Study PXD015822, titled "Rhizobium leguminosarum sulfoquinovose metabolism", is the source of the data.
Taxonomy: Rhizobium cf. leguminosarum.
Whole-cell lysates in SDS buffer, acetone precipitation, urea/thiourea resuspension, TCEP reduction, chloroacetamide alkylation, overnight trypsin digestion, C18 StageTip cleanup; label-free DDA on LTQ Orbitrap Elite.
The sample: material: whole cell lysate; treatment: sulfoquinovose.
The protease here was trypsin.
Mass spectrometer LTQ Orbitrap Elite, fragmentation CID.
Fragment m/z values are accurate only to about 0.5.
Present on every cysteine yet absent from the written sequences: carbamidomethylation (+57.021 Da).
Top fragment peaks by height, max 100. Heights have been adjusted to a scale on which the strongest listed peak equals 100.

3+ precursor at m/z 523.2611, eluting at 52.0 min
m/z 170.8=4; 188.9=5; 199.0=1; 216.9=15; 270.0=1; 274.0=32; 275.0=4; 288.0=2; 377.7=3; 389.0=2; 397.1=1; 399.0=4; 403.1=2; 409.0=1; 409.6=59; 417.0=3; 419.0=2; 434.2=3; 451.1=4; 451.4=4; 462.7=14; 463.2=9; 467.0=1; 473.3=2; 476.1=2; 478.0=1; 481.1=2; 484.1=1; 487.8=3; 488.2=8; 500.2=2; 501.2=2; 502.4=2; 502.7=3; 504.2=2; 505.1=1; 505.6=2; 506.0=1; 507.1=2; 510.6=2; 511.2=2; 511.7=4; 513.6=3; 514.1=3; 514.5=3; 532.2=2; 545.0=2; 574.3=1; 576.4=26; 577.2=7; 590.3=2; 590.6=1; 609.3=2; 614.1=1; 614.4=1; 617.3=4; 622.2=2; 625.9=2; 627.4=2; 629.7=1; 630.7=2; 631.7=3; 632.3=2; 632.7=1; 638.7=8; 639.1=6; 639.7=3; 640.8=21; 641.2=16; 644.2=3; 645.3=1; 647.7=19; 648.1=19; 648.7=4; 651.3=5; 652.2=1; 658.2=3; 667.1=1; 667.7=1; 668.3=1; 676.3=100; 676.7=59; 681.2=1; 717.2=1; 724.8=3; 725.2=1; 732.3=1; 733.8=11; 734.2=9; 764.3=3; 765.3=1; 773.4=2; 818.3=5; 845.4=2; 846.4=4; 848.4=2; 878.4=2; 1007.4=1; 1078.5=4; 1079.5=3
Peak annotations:
| m/z | ion |
|---|---|
| 274.0 | y(2) +VR |
| 617.3 | y(5) +IDD |
| 377.7 | y(6)++ +H |
| 434.2 | y(7)++ +L |
| 462.7 | y(8)++ +G |
| 576.4 | y(10)++ +NL |
| 640.8 | y(11)++ +E |
| 676.3 | y(12)++ +A |
| 733.8 | y(13)++ +D |
| 216.9 | b(2) +TD |
| 288.0 | b(3) +A |
| 417.0 | b(4) +E |
| 644.2 | b(6) +NL |
| 648.1 | b(12)++ |
| 514.1 | b(5)-NH3 |
| 627.4 | b(6)-NH3 |
| 638.7 | b(12)-H2O++ |
| 645.3 | b(6) 13C |
Top candidate: TDAENLGLHIDDVR (confident, 99%)
PTMs: none
Precursor error: -1.5 ppm
Precursor neutral mass: 1566.761 Da